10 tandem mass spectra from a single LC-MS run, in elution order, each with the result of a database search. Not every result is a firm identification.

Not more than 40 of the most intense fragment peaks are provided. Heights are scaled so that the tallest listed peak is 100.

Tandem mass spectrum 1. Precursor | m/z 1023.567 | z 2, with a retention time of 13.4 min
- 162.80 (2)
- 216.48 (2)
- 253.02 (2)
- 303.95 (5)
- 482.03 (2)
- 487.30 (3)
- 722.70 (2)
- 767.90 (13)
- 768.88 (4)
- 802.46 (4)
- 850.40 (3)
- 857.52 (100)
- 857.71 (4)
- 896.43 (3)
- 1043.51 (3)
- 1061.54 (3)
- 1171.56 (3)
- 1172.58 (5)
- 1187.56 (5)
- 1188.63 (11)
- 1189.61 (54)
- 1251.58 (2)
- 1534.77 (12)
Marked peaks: no ion series assigned
Best hit: none found

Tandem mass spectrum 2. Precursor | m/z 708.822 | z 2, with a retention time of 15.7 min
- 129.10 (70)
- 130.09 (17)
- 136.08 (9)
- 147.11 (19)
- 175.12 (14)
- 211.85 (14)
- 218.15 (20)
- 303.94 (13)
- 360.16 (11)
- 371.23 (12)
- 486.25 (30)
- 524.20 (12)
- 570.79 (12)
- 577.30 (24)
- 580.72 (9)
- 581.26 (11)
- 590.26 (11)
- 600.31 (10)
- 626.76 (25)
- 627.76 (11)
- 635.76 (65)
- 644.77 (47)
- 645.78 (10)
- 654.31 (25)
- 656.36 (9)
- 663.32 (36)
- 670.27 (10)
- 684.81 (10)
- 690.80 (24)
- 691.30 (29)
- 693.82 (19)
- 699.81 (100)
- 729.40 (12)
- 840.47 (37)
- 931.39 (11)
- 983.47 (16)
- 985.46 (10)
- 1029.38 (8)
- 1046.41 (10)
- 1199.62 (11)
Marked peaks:
y1+: 147.11
y7+: 931.39
y8+: 1046.41
y10++: 644.77
b3+: 371.23
b4+: 486.25
b10++: 635.76
y1-H2O+: 129.10
y1-NH3+: 130.09
y8-NH3+: 1029.38
b10-H2O++: 626.76
parent-H2O++: 699.81
Best hit: KLEDEC(cam)SELKK and a calcium ion in place of two protons (+37.947 Da), position not fixed by the fragments
How sure: tentative
Other contenders: nothing close

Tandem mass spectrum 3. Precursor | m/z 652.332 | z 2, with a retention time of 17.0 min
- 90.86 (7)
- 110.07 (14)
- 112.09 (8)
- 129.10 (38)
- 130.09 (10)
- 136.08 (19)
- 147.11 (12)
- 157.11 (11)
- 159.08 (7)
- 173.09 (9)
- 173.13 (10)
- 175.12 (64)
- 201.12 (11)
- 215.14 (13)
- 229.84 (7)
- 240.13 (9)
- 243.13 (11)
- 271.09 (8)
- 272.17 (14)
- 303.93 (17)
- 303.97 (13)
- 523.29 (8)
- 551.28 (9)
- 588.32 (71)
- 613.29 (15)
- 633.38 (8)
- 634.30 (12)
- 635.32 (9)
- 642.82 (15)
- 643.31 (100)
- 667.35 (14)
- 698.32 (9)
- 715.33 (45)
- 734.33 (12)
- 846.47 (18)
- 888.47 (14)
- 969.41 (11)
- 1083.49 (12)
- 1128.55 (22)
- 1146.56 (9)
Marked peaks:
y1+: 175.12
y4+: 588.32
y7+: 888.47
y9+: 1146.56
b6+: 715.33
b9+: 1128.55
y1-H2O+: 157.11
b6-NH3+: 698.32
parent-H2O++: 642.82
parent-NH3++: 643.31
imm. R-NH3: 112.09
Best hit: REEGKDNWIR via the M+1 peak
How sure: fair
Other contenders: nothing close

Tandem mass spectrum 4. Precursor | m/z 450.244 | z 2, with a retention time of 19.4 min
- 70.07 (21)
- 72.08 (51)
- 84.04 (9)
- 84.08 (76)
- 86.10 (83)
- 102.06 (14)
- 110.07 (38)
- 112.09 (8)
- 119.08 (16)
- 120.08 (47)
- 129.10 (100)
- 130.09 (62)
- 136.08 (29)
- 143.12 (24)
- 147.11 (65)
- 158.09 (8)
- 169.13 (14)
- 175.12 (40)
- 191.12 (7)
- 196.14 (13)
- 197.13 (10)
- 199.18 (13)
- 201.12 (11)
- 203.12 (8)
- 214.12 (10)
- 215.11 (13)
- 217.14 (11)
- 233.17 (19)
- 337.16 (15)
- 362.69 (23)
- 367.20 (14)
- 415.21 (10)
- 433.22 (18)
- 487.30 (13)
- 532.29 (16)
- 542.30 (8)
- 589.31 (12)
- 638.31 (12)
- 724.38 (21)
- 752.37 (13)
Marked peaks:
y1+: 147.11
y3+: 367.20
b4+: 532.29
b5+: 589.31
b6+: 752.37
y1-H2O+: 129.10
y1-NH3+: 130.09
a2+: 233.17
a6+: 724.38
imm. K-NH3: 84.08
imm. L/I: 86.10
imm. R-NH3: 112.09
imm. F: 120.08
imm. Y: 136.08
Best hit: FLRDGYK via the M+1 peak
How sure: fair
Other contenders: nothing close

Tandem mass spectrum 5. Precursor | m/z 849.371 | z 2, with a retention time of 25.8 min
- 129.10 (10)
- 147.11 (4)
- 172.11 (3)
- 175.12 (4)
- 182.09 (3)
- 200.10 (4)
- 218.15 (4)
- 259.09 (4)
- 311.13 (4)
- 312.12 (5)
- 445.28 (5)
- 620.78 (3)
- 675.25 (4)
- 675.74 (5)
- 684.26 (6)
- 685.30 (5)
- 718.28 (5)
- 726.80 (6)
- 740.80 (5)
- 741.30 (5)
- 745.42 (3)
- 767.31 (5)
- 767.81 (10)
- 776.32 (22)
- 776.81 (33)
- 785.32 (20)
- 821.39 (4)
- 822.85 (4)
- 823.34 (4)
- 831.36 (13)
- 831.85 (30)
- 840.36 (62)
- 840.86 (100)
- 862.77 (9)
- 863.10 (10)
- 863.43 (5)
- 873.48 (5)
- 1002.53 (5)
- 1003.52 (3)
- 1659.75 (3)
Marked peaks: no ion series assigned
Best hit: not identified

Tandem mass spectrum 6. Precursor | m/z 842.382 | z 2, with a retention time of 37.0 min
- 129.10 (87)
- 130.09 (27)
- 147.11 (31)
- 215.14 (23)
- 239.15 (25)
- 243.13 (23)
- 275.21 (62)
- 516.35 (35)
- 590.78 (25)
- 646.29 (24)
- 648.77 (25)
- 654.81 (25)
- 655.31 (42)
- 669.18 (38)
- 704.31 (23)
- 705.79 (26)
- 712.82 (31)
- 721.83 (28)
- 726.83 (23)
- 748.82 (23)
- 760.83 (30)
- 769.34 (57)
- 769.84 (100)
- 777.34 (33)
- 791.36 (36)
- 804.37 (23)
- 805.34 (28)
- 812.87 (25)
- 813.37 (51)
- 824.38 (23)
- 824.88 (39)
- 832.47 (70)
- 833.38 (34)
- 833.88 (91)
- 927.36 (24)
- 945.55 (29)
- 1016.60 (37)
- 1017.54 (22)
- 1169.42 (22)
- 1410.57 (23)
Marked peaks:
y1+: 147.11
y2+: 275.21
y4+: 516.35
y7+: 832.47
y8+: 945.55
y9+: 1016.60
b2+: 243.13
b13++: 769.34
y1-H2O+: 129.10
y1-NH3+: 130.09
y11-H2O++: 654.81
y12-NH3++: 712.82
y13-NH3++: 777.34
b13-NH3++: 760.83
a2+: 215.14
parent-H2O++: 833.38
parent-NH3++: 833.88
b13++ 13C: 769.84
Best hit: IEDEQALGMQLQKK plus an iron(III) ion in place of three protons (+52.911 Da), site not determined
How sure: good
Other contenders: nothing close

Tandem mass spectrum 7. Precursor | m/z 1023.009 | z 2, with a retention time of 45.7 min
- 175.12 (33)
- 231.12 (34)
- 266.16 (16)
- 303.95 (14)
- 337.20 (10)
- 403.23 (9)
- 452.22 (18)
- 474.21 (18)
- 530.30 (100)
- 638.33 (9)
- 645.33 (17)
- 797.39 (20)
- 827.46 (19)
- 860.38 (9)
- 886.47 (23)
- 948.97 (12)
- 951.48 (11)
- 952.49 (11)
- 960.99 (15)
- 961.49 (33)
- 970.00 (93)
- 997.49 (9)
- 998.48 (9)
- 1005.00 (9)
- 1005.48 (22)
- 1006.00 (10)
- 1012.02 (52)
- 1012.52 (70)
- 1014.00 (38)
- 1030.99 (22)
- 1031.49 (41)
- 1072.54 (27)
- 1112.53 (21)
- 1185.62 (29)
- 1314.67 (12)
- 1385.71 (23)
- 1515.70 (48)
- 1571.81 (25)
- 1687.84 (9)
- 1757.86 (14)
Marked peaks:
y1+: 175.12
y4+: 530.30
y5+: 645.33
y7+: 886.47
y9+: 1072.54
y10+: 1185.62
y11+: 1314.67
y12+: 1385.71
y14+: 1571.81
b2+: 266.16
b3+: 337.20
b4+: 474.21
b8+: 860.38
b14+: 1515.70
y8-H2O+: 997.49
y8-NH3+: 998.48
parent-H2O++: 1014.00
Best hit: KHADSVAELGEQIDNLQR plus a sodium ion in place of a proton (+21.982 Da), site not determined
How sure: good
Other contenders: nothing close

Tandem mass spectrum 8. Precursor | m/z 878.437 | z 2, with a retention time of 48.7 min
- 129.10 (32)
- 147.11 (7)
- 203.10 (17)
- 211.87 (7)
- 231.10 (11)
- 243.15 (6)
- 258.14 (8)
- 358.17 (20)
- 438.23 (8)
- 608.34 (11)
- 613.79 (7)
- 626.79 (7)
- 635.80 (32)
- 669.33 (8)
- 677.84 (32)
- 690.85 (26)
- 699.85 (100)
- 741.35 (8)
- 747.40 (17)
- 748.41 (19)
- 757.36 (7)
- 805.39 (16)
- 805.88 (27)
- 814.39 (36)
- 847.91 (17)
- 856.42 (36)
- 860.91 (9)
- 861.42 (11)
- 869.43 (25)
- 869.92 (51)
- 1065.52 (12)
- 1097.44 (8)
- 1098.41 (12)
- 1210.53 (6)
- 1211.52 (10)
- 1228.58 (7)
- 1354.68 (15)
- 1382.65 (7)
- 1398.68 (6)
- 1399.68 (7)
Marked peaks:
y1+: 147.11
y3+: 438.23
y5+: 608.34
y12+: 1398.68
y12++: 699.85
y13++: 757.36
b2+: 243.15
b3+: 358.17
b13++: 741.35
b14++: 805.39
y1-H2O+: 129.10
y2-NH3+: 258.14
y12-H2O++: 690.85
parent-H2O++: 869.43
parent-NH3++: 869.92
y12+ 13C: 1399.68
Best hit: NKDPLNETVVGLYQK, carrying a potassium ion in place of a proton (+37.956 Da) at an undetermined site
How sure: tentative
Other contenders: nothing close

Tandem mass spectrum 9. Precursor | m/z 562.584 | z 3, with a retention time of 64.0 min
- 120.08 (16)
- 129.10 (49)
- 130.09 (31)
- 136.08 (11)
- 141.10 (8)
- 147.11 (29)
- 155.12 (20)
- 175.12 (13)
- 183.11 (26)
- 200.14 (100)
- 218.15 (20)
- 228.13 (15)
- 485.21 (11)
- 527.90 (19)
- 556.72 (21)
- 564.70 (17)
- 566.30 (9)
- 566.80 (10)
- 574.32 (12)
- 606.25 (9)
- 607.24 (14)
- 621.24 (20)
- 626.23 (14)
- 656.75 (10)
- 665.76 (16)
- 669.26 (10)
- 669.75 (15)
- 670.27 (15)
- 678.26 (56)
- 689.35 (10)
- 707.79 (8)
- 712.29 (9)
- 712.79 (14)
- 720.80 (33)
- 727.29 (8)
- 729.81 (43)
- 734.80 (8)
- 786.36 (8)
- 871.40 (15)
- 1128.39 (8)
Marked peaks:
y1+: 147.11
y2+: 218.15
y5+: 574.32
y6+: 689.35
y13++: 729.81
y14++: 786.36
b2+: 228.13
y1-H2O+: 129.10
y1-NH3+: 130.09
y11-NH3++: 606.25
y13-H2O++: 720.80
a2+: 200.14
Best hit: NLTEEMAGLDENIAK with a calcium ion in place of two protons (+37.947 Da) (unlocalised)
How sure: tentative
Other contenders: nothing close

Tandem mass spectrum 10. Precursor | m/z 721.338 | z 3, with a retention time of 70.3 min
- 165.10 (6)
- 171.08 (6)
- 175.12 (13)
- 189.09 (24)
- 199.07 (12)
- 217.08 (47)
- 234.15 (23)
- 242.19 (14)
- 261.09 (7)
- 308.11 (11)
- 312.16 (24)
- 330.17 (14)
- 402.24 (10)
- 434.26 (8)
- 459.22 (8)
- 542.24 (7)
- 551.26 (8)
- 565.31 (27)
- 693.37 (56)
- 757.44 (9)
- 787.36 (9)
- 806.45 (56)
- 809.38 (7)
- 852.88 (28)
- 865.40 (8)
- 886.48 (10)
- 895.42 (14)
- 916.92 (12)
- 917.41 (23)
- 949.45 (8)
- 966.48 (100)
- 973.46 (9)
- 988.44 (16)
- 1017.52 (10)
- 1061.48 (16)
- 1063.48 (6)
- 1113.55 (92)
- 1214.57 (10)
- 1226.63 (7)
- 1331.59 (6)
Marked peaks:
y2+: 234.15
y4+: 434.26
y8+: 917.41
y9+: 988.44
y10++: 551.26
y14++: 787.36
y15++: 852.88
y16++: 916.92
y17++: 973.46
b2+: 217.08
b3+: 330.17
b9+: 1061.48
b2-H2O+: 199.07
b3-H2O+: 312.16
a2+: 189.09
Best hit: SELKMEIDDLASNMETVSK with a sodium ion in place of a proton (+21.982 Da) (unlocalised)
How sure: good
Other contenders: nothing close
Source protein: Myosin-4 (Myh4, Q5SX39)

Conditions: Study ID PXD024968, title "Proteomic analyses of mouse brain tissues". The biological source of the sample is Mus musculus. Digestion of the proteins employed trypsin. Instrument = Q Exactive HF; fragmentation = HCD.